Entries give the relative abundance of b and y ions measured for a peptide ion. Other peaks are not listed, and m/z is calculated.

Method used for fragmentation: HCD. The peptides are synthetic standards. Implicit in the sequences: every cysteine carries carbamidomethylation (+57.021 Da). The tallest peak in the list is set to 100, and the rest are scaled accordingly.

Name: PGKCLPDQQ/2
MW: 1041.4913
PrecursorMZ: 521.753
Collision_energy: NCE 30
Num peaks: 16
147.076 100 y1
155.081 2 b2
275.135 11 y2
283.176 14 b3
384.689 20 b7++
390.162 4 y3
443.207 8 b4
448.718 27 b8++
487.215 42 y4
556.291 37 b5
600.299 3 y5
653.344 4 b6
768.371 14 b7
888.424 1 y7
896.429 20 b8
945.446 5 y8

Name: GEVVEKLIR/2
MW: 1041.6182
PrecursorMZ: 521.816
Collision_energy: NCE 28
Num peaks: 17
175.119 15 y1
187.071 43 b2
286.140 60 b3
288.203 10 y2
329.716 3 y5++
379.250 39 y6++
385.208 12 b4
401.287 18 y3
428.784 100 y7++
493.306 8 y8++
514.251 7 b5
529.382 44 y4
658.425 91 y5
755.430 8 b7
757.493 88 y6
856.561 31 y7
868.514 6 b8

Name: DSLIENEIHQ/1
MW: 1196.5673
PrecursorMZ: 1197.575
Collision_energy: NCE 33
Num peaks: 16
147.076 11 y1
203.066 2 b2
284.135 100 y2
316.150 22 b3
397.219 19 y3
429.234 18 b4
526.262 7 y4
558.277 10 b5
640.305 11 y5
672.320 6 b6
769.348 8 y6
801.362 36 b7
882.432 3 y7
914.447 4 b8
1051.505 11 b9
1082.548 3 y9

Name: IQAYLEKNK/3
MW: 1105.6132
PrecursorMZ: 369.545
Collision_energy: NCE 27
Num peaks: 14
147.113 18 y1
242.150 27 b2
261.156 45 y2
313.187 18 b3
316.192 22 y5++
389.251 40 y3
397.724 43 y6++
433.243 55 y7++
476.250 8 b4
497.272 30 y8++
518.293 80 y4
631.377 100 y5
794.441 50 y6
865.478 12 y7

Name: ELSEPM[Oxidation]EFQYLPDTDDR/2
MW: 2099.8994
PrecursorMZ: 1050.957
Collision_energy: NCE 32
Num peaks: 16
175.119 15 y1
243.134 6 b2
290.146 25 y2
330.166 4 b3
405.173 4 y3
506.221 23 y4
621.247 5 y5
718.300 100 y6
821.856 18 y13++
831.384 27 y7
994.448 24 y8
1107.466 1 b9
1122.506 15 y9
1269.575 13 y10
1398.617 7 y11
1642.705 6 y13

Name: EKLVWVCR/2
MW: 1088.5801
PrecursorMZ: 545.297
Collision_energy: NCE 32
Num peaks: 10
175.119 5 y1
258.145 12 b2
335.150 9 y2
371.229 26 b3
434.218 23 y3
470.297 6 b4
480.776 9 y7++
620.297 100 y4
719.366 78 y5
832.450 85 y6

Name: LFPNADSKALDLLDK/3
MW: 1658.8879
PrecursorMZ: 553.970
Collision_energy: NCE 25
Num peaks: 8
261.160 11 b2
488.308 2 y4
501.795 3 y9++
594.827 1 y11++
651.849 3 y12++
700.375 100 y13++
773.909 3 y14++
787.456 1 y7

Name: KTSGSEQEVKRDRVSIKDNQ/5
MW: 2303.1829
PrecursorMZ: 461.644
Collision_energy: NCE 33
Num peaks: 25
147.076 47 y1
230.150 7 b2
261.119 8 y2
295.643 2 b6++
317.182 9 b3
374.203 35 b4
424.193 2 b8++
449.228 3 b12+++
453.588 3 y11+++
461.235 35 b5
480.267 11 y8++
486.611 19 y12+++
504.241 2 y4
529.625 72 y13+++
534.285 4 b14+++
563.296 2 b15+++
572.311 100 y14+++
590.278 11 b6
600.990 2 b16+++
615.326 34 y15+++
644.336 8 y16+++
663.343 13 y17+++
692.354 6 y18+++
729.413 2 y12++
793.934 3 y13++